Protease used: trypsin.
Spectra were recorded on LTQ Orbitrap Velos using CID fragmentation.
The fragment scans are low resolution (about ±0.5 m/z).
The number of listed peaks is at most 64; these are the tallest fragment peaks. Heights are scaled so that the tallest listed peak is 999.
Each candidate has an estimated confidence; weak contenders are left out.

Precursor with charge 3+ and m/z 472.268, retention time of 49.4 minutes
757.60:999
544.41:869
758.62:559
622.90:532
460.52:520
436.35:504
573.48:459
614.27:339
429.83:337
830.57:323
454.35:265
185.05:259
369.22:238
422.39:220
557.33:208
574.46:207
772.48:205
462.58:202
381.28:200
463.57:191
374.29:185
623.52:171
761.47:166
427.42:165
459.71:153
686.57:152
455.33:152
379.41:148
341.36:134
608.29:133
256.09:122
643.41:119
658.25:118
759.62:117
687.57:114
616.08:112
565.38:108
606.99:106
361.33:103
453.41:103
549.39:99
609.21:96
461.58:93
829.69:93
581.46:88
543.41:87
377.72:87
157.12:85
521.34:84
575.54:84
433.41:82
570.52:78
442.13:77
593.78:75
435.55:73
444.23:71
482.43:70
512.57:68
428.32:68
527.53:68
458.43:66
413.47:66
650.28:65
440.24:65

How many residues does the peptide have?
It contains 14 residues.

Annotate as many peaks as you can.
374.29 → y3 +LNK
544.41 → y5 +GL
643.41 → y6 +V
757.60 → y7 +N
379.41 → y7^2
429.83 → y8^2 +T
565.38 → y11^2 +TAV
622.90 → y12^2 +D
458.43 → b5
557.33 → b6 +V
772.48 → b8 +TN
436.35 → b9^2 +V
521.34 → b11^2 +GL
369.22 → b4-H2O
440.24 → b5-H2O
427.42 → b9-H2O^2
512.57 → b11-H2O^2
758.62 → y7+i

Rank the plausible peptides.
{"GIDTAVTNVGLLNK": "very strong"}

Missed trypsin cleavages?
No missed cleavages.

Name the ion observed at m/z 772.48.
Peak at m/z 772.48, assigned b8: the first 8 residues (GIDTAVTN), charge 1+.